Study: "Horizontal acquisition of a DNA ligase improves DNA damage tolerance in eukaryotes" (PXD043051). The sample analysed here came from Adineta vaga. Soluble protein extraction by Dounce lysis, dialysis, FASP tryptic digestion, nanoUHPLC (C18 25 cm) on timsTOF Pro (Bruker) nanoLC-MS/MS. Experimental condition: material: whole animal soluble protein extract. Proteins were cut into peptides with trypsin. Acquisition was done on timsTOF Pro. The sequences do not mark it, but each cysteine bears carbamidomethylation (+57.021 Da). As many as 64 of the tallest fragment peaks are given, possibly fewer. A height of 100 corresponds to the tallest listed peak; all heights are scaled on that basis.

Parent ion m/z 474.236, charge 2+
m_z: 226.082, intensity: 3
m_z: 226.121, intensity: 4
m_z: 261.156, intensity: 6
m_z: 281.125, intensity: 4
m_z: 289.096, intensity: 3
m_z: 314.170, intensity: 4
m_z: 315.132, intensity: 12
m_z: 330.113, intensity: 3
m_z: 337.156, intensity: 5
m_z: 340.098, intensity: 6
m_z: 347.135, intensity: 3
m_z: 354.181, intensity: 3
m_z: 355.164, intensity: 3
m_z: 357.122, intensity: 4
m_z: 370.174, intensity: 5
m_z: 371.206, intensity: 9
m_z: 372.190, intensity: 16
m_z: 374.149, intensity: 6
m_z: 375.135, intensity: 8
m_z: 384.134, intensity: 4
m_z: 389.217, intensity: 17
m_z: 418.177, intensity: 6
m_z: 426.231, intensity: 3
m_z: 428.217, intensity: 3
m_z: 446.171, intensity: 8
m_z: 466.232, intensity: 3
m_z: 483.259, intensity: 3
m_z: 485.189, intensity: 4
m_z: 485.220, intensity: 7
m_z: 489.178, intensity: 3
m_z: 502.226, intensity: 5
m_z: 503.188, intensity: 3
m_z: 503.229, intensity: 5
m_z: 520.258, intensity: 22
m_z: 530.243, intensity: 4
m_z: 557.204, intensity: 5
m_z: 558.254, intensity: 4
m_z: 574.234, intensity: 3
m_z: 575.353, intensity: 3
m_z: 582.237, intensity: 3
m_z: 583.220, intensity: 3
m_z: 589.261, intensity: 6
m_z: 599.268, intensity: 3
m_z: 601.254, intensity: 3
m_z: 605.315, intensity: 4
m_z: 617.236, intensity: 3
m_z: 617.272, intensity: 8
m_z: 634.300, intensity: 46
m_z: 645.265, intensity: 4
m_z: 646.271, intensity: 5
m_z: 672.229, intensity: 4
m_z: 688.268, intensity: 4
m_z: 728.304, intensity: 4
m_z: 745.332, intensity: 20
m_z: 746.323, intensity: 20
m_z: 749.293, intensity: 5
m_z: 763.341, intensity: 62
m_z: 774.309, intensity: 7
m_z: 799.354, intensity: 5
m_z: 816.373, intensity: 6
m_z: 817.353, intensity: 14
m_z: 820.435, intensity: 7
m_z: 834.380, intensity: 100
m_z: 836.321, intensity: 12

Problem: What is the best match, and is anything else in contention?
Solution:
1) LAENMQNK (confidence 0.99)

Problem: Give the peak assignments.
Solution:
834.380  y7
763.341  y6
634.300  y5
520.258  y4
745.332  y6-H2O
746.323  y6-NH3
389.217  y3
372.190  y3-NH3
817.353  y7-NH3
315.132  int. AEN
371.206  y3-H2O
617.272  y5-NH3
375.135  int. ENM
446.171  int. AENM
816.373  y7-H2O
261.156  y2
374.149  int. NMQ
503.229  y4-NH3
314.170  b3
357.122  int. ENM-H2O
428.217  b4

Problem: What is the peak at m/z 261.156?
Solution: m/z 261.156 is assigned as y2, that is, the last 2 residues (NK), charge 1+.

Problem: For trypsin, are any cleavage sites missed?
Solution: No, none.

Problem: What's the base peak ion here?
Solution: The ion observed at m/z 834.380 is y7. It represents the last 7 residues (AENMQNK), charge 1+.

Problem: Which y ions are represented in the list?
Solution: y2, y3, y4, y5, y6 and y7.